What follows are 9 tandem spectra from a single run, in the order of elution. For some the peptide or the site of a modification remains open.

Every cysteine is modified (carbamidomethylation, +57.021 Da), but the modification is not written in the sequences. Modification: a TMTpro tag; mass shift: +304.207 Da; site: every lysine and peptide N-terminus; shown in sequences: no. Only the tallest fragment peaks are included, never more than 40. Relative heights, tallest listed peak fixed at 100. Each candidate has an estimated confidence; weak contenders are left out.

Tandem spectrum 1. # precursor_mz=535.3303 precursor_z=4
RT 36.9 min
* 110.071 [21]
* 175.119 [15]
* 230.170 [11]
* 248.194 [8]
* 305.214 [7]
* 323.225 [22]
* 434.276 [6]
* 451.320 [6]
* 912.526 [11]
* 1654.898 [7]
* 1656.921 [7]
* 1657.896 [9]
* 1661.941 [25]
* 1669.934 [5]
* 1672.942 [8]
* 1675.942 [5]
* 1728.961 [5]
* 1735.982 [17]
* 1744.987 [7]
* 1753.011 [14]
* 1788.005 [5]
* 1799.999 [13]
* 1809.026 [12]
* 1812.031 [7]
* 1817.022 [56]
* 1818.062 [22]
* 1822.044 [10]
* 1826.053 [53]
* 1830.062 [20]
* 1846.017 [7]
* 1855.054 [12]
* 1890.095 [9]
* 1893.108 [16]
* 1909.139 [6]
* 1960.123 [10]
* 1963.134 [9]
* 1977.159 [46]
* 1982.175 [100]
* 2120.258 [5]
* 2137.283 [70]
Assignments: y1 at 451.320, whole tag at 305.214
Top hit: KKEEEMK
Certainty: 60%
Alternatives: something unlisted (confidence 40%)

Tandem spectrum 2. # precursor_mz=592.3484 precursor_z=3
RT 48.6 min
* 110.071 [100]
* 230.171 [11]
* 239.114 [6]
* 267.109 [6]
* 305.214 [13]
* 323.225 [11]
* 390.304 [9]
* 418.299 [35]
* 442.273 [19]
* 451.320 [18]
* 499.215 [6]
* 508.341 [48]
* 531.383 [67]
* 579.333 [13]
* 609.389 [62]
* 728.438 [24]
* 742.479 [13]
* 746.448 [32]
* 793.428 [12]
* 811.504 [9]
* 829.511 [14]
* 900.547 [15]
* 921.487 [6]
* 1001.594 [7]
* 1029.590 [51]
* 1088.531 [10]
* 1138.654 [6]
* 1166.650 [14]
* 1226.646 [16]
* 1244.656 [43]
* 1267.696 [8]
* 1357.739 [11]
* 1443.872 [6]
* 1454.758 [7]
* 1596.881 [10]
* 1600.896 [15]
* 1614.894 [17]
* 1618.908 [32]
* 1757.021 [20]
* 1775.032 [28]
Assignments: y1 at 451.320, y2 at 508.341, y3 at 609.389, y4 at 746.448, y10 at 1244.656, y11 at 1357.739, b1 at 418.299, b2 at 531.383, b5 at 742.479, b6 at 829.511, b7 at 900.547, b8 at 1029.590, b9 at 1166.650, b10 at 1267.696, y4-H2O at 728.438, y10-H2O at 1226.646, b6-H2O at 811.504, a1 at 390.304, a8 at 1001.594, a9 at 1138.654, precursor at 1775.032, int. HT at 239.114, int. EH at 267.109, int. PGGSAE at 499.215, immonium H at 110.071, whole tag at 305.214
Top hit: ILPGGSAEHTGK
Certainty: 99%
Alternatives: nothing close
Modifications: only the fixed ones | Theoretical neutral mass: 1774.0234 Da | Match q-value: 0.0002 | Protein match: Piccolo (presynaptic cytomatrix protein) (Pclo, F1M7V4) | Position in protein: 4483-4494 | Order taken from the database: P3-G5

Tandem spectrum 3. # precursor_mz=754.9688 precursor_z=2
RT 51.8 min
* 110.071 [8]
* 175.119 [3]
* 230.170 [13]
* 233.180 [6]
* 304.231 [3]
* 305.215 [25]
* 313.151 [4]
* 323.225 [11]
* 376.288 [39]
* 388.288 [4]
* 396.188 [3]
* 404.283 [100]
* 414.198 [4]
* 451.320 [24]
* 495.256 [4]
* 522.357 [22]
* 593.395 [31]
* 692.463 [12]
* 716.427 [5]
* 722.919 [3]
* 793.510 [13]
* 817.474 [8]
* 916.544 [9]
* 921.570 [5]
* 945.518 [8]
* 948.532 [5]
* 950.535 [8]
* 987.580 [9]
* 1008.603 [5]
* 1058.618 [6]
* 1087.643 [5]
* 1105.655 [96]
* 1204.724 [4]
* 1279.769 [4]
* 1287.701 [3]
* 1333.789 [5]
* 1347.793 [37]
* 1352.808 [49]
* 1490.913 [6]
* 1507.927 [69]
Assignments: y1 at 451.320, y2 at 522.357, y3 at 593.395, y4 at 692.463, y5 at 793.510, y6 at 921.570, y7 at 1008.603, y8 at 1105.655, b1 at 404.283, b4 at 716.427, b5 at 817.474, b6 at 916.544, b7 at 987.580, b8 at 1058.618, y8-H2O at 1087.643, a1 at 376.288, int. PSQ at 313.151, int. PSQT at 414.198, whole tag at 305.215
Top hit: VPSQTVAAK
Certainty: 99%
Alternatives: nothing close
Modifications: only the fixed ones | Theoretical neutral mass: 1507.9219 Da | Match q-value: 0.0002 | Protein match: DNA topoisomerase 2 (Top2b, A0A8I5Y7L4) | Position in protein: 1474-1482 | Order taken from the database: none

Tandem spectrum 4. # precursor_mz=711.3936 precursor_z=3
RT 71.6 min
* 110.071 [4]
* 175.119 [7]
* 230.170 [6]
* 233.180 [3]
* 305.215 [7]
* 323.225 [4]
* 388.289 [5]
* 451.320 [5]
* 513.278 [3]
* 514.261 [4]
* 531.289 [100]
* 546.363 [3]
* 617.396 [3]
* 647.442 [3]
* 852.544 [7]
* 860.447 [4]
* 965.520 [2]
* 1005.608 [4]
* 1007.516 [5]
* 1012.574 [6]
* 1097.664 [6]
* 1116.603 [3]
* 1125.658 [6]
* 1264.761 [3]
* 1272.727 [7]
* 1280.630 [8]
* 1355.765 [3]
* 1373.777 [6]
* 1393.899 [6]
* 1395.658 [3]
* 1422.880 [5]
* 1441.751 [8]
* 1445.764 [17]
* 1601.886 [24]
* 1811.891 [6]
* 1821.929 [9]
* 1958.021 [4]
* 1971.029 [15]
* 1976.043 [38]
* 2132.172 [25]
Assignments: y1 at 175.119, y5 at 531.289, y8 at 860.447, y9 at 1007.516, y11 at 1280.630, y12 at 1395.658, b2 at 852.544, b3 at 1012.574, b4 at 1125.658, b5 at 1272.727, b6 at 1373.777, b8 at 1601.886, y5-H2O at 513.278, y5-NH3 at 514.261, b6-H2O at 1355.765, a4 at 1097.664, precursor at 2132.172, whole tag at 305.215
Top hit: KDCIFTIDPSTAR
Certainty: 99%
Alternatives: nothing close
Modifications: only the fixed ones | Theoretical neutral mass: 2131.1593 Da | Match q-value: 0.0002 | Protein match: DIS3-like exonuclease 2 (Dis3l2, A0A0G2K6W6) | Position in protein: 388-400 | Order taken from the database: I7-D8, P9-A12

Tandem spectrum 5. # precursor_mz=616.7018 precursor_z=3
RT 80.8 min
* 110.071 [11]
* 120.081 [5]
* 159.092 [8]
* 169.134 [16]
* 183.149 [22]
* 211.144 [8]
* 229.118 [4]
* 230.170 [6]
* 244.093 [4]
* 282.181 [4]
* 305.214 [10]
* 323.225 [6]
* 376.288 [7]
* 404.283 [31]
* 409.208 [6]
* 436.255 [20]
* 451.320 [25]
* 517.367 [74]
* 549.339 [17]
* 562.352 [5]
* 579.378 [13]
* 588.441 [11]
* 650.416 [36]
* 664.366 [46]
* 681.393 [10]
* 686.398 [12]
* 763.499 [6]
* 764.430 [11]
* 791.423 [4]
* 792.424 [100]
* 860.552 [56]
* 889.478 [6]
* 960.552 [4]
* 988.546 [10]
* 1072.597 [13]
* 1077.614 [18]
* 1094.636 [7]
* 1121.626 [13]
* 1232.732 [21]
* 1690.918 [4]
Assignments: y1 at 451.320, y2 at 579.378, y3 at 650.416, y4 at 763.499, y5 at 860.552, b1 at 436.255, b2 at 549.339, b3 at 664.366, b4 at 792.424, b5 at 889.478, b6 at 988.546, y2-NH3 at 562.352, a4 at 764.430, a6 at 960.552, int. PI-CO at 183.149, int. PI at 211.144, int. LD at 229.118, int. DQ at 244.093, int. PIA at 282.181, whole tag at 305.214
Top hit: MLDQPVPIAQK
Certainty: 99%
Alternatives: nothing close
Modifications: only the fixed ones | Theoretical neutral mass: 1847.0836 Da | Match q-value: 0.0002 | Protein match: Ubiquitin-conjugating enzyme E2 Q2 (Ube2q2l, A6JZZ5) | Position in protein: 120-130 | Order taken from the database: none

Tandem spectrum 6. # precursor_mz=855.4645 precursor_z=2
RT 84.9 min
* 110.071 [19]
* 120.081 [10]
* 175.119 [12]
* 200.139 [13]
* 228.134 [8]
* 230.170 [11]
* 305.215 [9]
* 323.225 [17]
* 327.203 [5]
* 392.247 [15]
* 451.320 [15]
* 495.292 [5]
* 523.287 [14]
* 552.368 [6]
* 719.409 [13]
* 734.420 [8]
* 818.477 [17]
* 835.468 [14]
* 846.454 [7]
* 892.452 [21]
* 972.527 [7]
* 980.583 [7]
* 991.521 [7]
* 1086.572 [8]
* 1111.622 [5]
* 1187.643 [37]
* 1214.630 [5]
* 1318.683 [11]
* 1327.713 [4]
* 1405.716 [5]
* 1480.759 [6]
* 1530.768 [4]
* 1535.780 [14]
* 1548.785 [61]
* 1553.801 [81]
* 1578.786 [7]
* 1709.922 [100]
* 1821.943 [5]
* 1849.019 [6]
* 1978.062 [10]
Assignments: y1 at 175.119, y8 at 892.452, y9 at 991.521, y11 at 1187.643, y12 at 1318.683, b1 at 392.247, b2 at 523.287, b4 at 719.409, b5 at 818.477, a2 at 495.292, precursor-H2O²⁺ at 846.454, precursor at 1709.922, immonium F at 120.081, whole tag at 305.215
Top hit: SMPVVPSFVASER
Certainty: 90%
Alternatives: nothing close
Modifications: only the fixed ones | Theoretical neutral mass: 1708.9143 Da | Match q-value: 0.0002 | Order taken from the database: P3-V4, P6-E12

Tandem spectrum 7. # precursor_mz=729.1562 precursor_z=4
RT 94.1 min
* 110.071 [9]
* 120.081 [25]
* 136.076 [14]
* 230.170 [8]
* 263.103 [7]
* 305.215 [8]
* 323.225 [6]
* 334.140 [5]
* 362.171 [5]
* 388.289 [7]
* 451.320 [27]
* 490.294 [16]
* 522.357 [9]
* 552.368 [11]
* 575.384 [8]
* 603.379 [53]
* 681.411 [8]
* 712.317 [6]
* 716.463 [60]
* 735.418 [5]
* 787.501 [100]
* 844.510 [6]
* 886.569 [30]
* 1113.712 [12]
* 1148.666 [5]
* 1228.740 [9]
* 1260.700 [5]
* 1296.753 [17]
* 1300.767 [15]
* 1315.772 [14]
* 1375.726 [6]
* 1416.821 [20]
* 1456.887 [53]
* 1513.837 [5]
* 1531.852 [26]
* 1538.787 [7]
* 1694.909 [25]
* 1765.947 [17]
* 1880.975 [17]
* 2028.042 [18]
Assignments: y1 at 451.320, y2 at 552.368, y3 at 681.411, y4 at 1113.712, y5 at 1228.740, y6 at 1315.772, y7 at 1416.821, y8 at 1531.852, y9 at 1694.909, y10 at 1765.947, y11 at 1880.975, y12 at 2028.042, b2 at 490.294, b3 at 603.379, b4 at 716.463, b5 at 787.501, b6 at 886.569, b8 at 1148.666, y8-H2O at 1513.837, a3 at 575.384, int. FD at 263.103, int. FDA at 334.140, int. VFD at 362.171, immonium F at 120.081, immonium Y at 136.076, whole tag at 305.215
Top hit: QGLLAVFDAYDTSDKETK
Certainty: 99%
Alternatives: nothing close
Modifications: only the fixed ones | Theoretical neutral mass: 2912.5953 Da | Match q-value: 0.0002 | Order taken from the database: Q1-G2

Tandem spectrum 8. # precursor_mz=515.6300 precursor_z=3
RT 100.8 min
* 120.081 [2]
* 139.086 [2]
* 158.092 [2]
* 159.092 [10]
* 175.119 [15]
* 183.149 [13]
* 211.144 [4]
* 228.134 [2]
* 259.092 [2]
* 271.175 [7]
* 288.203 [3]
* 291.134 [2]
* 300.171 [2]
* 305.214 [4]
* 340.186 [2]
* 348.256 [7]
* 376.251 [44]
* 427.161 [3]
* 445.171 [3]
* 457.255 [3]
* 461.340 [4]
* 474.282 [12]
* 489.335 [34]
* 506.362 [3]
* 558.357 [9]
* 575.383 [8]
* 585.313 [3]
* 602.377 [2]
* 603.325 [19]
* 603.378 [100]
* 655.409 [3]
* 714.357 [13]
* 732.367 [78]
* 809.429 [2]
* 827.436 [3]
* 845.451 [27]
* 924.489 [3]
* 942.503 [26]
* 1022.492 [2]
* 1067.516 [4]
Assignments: y1 at 175.119, y2 at 288.203, y3 at 474.282, y4 at 603.325, y5 at 732.367, y6 at 845.451, y7 at 942.503, y9²⁺ at 585.313, b1 at 376.251, b2 at 489.335, b3 at 603.378, y1-NH3 at 158.092, y2-NH3 at 271.175, y3-NH3 at 457.255, y5-H2O at 714.357, y6-H2O at 827.436, y7-H2O at 924.489, a1 at 348.256, a2 at 461.340, a3 at 575.383, int. PL-CO at 183.149, int. PL at 211.144, int. LN at 228.134, int. EE at 259.092, int. WL at 300.171, int. PLE at 340.186, int. EEW-H2O at 427.161, int. EEW at 445.171, immonium W at 159.092, whole tag at 305.214
Top hit: ALNPLEEWLR
Certainty: 99%
Alternatives: nothing close
Modifications: only the fixed ones | Theoretical neutral mass: 1543.8683 Da | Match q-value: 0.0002 | Order taken from the database: none

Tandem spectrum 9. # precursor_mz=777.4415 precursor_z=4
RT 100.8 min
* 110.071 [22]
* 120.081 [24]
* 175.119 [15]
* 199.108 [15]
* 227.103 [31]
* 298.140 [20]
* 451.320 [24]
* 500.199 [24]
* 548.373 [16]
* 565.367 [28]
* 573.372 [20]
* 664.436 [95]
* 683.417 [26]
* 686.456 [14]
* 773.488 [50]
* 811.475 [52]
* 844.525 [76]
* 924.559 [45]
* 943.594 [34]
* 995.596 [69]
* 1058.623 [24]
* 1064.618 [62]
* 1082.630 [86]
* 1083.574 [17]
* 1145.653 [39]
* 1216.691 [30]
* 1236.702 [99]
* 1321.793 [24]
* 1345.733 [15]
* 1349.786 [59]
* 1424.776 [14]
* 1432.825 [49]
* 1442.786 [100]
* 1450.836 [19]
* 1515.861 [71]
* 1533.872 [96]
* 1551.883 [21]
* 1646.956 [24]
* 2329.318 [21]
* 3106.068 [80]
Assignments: y1 at 175.119, y5 at 573.372, y6 at 686.456, y7 at 773.488, y8 at 844.525, y9 at 943.594, y10 at 1058.623, y11 at 1145.653, y12 at 1216.691, y13 at 1345.733, y14 at 1442.786, b4 at 683.417, b5 at 811.475, b6 at 924.559, b7 at 995.596, b8 at 1082.630, b10 at 1236.702, b11 at 1349.786, b12 at 1450.836, b13 at 1551.883, y14-H2O at 1424.776, b8-H2O at 1064.618, b12-H2O at 1432.825, b13-H2O at 1533.872, b14-H2O at 1646.956, a11 at 1321.793, int. PE-CO at 199.108, int. PE at 227.103, int. PEA at 298.140, int. PEASD at 500.199, immonium H at 110.071
Top hit: GLAHQLASPGLTTLPEASDVASITLALR
Certainty: 99%
Alternatives: nothing close
Modifications: only the fixed ones | Theoretical neutral mass: 3105.7359 Da | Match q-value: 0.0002 | Protein match: Serine/threonine-protein kinase mTOR (Mtor, P42346) | Position in protein: 560-587 | Order taken from the database: G1-H4, P9-G10, T24-L27

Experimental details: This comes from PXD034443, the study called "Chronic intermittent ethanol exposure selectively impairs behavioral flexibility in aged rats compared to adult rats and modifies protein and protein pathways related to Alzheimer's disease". The sample was taken from Rattus norvegicus. Recorded for this sample: material: hippocampus; time: young adult (8 weeks old at start); tmt mix: ethanol gavage and water gavage rats; fraction: 9. Enzymatic digestion was performed using trypsin. The spectra were recorded on Q Exactive HF.